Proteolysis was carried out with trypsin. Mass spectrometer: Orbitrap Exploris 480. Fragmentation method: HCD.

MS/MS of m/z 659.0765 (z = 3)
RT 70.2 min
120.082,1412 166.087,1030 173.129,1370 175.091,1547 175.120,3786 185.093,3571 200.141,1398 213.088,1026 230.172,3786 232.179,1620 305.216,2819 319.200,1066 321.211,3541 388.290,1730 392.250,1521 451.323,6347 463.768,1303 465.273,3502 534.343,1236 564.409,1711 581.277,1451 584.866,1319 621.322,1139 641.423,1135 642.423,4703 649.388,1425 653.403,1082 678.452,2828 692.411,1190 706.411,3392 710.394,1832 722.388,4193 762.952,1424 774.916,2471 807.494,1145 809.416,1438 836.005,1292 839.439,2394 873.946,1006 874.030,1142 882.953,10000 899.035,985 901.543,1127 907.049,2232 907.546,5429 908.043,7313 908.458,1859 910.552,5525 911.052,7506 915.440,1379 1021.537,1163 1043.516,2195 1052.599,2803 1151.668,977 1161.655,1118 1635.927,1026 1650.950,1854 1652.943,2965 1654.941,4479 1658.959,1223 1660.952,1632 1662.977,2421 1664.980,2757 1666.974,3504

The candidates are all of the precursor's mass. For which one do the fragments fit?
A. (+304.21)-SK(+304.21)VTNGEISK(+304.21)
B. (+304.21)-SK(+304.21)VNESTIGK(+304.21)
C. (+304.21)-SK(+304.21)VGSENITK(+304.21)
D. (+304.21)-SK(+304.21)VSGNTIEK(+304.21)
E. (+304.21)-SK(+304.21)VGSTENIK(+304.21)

E. Ion matches (b and y): 5 for A, 5 for B, 6 for C, 6 for D and 12 for E.

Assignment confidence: 99%
Fragment matches:
m/z 451.32: y1
m/z 706.41: b8^2
m/z 678.45: y3
m/z 305.22: whole tag
m/z 1052.60: y7
m/z 564.41: y2
m/z 392.25: b1
m/z 649.39: b7^2
m/z 762.95: b9^2
m/z 584.87: b6^2
m/z 534.34: b5^2
m/z 807.49: y4
m/z 653.40: precursor-NH3^3
m/z 1151.67: y8